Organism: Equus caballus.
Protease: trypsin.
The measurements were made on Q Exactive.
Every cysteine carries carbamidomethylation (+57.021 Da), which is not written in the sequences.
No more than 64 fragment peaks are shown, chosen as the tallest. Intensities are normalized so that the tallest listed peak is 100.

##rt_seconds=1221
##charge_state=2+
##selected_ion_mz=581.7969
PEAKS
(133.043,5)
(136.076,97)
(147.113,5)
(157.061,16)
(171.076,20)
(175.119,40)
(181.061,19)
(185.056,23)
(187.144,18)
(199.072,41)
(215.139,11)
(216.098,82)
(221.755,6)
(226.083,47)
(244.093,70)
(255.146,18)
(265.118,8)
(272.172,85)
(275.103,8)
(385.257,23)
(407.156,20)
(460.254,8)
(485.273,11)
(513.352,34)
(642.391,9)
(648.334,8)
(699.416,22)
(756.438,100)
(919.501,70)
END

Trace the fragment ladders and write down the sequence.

The precursor ion at m/z 581.7969 carries charge 2+, so its neutral mass is 1161.579 Da.

With water plus a proton (19.018) as the starting point, the y ladder from the C-terminus reads:
y1 175.119: +156.101 = R
y2 272.172: +97.053 = P
y3 385.257: +113.085 = L/I
y4 513.352: +128.095 = K
y5 642.391: +129.039 = E
y6 699.416: +57.025 = G
y7 756.438: +57.022 = G
y8 919.501: +163.063 = Y
Subtracting the last y ion from MH+: 243.09 = possibly D + Q, or E + N, or G + W (order not shown)

Here is the b series, read from the N-terminus and starting from a proton (1.007):
b2 244.093: +243.086 = possibly D + Q, or E + N, or G + W (order not shown)
b3 407.156: +163.063 = Y

From these steps alone: (243.086 Da)YGGEKLPR. L = Leu or Ile.

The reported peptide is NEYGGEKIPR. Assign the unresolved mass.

NE weighs 243.086, for the gap of 243.086.
The peptide's calculated mass is 1161.578 Da.

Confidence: secure, 99%
Peak identities: y(7) = 756.438; immonium Y = 136.076; y(2) = 272.172; a(2) = 216.098; b(2) = 244.093; y(8) = 919.501; b(2)-H2O = 226.083; y(1) = 175.119; y(4) = 513.352; y(3) = 385.257; y(6) = 699.416; b(3) = 407.156; y(2)-NH3 = 255.146; y(5) = 642.391; y(8)++ = 460.254